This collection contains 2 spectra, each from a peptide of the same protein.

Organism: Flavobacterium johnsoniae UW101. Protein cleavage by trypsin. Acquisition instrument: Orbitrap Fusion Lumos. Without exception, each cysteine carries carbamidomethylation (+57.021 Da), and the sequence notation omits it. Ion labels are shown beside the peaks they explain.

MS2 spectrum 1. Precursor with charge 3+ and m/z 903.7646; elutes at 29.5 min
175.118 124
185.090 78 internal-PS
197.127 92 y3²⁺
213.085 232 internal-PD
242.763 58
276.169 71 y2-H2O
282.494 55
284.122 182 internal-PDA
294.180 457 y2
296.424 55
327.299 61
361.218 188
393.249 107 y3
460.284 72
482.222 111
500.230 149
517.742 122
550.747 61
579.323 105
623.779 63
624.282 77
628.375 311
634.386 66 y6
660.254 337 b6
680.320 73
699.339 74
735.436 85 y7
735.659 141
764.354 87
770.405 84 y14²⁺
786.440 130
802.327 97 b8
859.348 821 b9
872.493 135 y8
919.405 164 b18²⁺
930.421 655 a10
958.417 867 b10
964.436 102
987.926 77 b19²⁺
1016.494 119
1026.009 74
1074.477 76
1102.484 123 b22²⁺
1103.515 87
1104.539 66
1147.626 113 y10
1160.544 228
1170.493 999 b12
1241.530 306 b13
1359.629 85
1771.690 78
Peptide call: SGDREDAAGVPDAPSHFQHTAGLVFK (almost certain, 99%)

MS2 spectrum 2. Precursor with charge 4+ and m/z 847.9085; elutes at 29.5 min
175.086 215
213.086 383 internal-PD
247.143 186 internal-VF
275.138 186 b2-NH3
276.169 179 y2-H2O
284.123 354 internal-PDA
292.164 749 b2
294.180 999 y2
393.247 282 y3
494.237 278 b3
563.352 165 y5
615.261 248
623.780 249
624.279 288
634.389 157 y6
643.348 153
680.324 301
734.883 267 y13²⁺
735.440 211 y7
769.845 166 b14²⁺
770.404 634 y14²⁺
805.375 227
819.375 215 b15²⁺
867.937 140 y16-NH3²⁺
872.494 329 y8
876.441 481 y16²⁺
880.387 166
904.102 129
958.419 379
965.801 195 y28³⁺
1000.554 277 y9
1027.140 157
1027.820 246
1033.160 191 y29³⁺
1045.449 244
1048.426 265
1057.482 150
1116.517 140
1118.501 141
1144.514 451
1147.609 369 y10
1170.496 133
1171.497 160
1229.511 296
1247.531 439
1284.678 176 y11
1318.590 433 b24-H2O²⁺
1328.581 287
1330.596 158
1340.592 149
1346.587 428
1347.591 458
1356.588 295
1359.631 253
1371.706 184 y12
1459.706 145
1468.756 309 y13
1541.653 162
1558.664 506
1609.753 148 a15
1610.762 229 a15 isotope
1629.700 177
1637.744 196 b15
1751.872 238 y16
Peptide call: YKW[Oxidation]SVSGDREDAAGVPDAPSHFQHTAGLVFK (highly likely, 90%)

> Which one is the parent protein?
OmpA/MotB domain protein (Fjoh_0697, A5FM39).

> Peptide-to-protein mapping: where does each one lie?
YKWSVSGDREDAAGVPDAPSHFQHTAGLVFK (185-215), SGDREDAAGVPDAPSHFQHTAGLVFK (190-215).

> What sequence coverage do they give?
6% (31 of 487 residues).